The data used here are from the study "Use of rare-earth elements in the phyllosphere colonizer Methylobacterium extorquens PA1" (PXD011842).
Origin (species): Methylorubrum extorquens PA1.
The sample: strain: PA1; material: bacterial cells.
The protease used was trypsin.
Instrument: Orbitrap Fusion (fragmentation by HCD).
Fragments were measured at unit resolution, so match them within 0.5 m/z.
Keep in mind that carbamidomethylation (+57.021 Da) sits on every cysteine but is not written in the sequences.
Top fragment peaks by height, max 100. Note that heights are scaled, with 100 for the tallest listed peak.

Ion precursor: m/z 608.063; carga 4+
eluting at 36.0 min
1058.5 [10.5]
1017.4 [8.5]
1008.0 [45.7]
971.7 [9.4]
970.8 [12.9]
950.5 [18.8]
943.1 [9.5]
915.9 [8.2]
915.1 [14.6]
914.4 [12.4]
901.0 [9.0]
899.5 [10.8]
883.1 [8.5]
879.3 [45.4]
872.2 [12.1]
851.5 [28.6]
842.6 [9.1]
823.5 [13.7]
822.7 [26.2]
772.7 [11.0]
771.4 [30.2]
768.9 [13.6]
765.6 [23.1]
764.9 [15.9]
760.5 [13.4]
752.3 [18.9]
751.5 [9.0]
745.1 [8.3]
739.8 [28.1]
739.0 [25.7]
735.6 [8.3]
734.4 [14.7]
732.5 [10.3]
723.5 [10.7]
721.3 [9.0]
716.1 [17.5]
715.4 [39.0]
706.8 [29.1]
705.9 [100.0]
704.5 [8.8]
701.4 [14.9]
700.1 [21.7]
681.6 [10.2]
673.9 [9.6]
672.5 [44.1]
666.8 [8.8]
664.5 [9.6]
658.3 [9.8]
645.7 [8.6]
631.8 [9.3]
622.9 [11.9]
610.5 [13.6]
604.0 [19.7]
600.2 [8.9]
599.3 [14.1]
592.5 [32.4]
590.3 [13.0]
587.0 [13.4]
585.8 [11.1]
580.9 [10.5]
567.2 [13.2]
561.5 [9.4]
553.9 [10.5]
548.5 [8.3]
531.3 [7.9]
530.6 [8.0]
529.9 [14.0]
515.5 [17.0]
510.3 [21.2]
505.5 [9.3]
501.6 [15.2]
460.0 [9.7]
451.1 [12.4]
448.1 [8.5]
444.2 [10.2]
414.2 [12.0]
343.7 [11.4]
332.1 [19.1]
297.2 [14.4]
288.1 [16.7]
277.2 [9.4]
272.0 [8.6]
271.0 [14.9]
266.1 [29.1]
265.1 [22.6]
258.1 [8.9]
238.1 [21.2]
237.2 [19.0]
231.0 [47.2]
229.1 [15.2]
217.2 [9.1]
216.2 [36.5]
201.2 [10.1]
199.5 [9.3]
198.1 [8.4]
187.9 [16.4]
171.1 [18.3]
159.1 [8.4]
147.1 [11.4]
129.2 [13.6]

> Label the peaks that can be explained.
705.9  y21(3+)
879.3  y17(2+)
715.4  y14(2+)
216.2  b2
822.7  y16(2+) or b17(2+)
515.5  y5 or y10(2+)
764.9  y15(2+)
297.2  b3-18
914.4  y18(2+)
414.2  y4
147.1  y1
198.1  b2-18

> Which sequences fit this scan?
NTVTGEALDVSQGKEGGRDTPAVK
P(correct): 0.99

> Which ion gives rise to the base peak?
Ion: y21(3+). m/z: 705.9. Corresponds to the last 21 residues (TGEALDVSQGKEGGRDTPAVK), charge 3+.